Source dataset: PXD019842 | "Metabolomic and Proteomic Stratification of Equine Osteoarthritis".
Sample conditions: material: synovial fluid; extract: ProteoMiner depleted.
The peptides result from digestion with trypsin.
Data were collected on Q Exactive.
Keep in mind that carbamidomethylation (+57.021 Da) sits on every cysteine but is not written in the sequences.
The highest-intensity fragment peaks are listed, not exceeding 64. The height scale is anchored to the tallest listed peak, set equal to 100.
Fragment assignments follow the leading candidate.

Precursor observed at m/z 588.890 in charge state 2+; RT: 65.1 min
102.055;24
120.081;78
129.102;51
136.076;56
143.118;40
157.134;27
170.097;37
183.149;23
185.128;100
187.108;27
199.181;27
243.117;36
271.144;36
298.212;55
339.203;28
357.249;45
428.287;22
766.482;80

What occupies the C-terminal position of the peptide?
Lysine, symbol K.

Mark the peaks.
y(1)-H2O at 129.102, a(2) at 157.134, b(2) at 185.128, b(3) at 298.212, internal PLQ at 339.203, y(3) at 357.249, y(4) at 428.287, y(7) at 766.482

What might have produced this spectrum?
LALIPLQAPLK
Posterior probability: 99%
Not ruled out: none

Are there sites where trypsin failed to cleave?
Zero missed sites.